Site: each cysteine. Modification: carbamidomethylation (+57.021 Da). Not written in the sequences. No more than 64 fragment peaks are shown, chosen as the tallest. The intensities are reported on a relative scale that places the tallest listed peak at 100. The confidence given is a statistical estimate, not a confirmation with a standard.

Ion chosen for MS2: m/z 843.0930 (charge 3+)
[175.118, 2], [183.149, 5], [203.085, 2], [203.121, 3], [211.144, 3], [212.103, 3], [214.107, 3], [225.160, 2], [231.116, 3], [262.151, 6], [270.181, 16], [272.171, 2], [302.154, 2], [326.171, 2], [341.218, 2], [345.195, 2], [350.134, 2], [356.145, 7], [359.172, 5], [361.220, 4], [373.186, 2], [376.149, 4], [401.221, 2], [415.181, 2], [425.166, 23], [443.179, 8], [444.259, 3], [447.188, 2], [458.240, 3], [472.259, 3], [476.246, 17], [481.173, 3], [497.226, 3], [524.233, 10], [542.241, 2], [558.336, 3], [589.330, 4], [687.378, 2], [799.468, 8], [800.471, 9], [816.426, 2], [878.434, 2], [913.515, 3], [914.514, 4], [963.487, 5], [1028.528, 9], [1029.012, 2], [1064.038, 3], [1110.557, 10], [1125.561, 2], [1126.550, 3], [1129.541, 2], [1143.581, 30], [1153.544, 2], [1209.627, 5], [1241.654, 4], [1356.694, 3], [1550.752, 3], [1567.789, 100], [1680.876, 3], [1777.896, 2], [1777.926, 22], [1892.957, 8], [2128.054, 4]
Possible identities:
1. GIVMAYDPIPNFVFFEEGTKPR (very high, 99%)
Modified residues: none; Elemental formula: C119H175N27O32S; Calculated mass: 2526.2617 Da; Precursor error: -1.8 ppm; Bond coverage: 16 of 21; Protein: AD domain-containing protein (At1g24050, A0A178WHV7); Residues: 37-58; Protein's organism: Arabidopsis thaliana; Observed mass: 2526.257 Da
Labelled peaks: 175.118 y1, 183.149 int. PI-28, 203.085 int. MA, 203.121 int. VM-28, 211.144 int. PI, 212.103 int. PN, 231.116 int. VM, 270.181 b3, 272.171 y2, 302.154 int. VMA, 326.171 int. DPI, 350.134 int. AYD, 359.172 int. PNF, 376.149 int. YDP, 401.221 b4, 447.188 int. AYDP, 458.240 int. PNFV, 472.259 b5, 481.173 int. MAYD, 558.336 y5, 687.378 y6, 816.426 y7, 963.487 y8, 1064.038 y18(2+), 1110.557 y9, 1129.541 y19(2+), 1209.627 y10, 1356.694 y11, 1550.752 y13-17, 1567.789 y13, 1680.876 y14, 1777.926 y15, 1892.957 y16

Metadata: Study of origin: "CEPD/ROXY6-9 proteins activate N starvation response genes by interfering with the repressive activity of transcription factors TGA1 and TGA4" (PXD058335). This sample is of Arabidopsis thaliana origin. The proteins underwent trypsin digestion. The mass spectrometer used for acquisition was Q Exactive HF. Processing: isotope clusters collapsed and converted to charge 1; other peaks left as measured.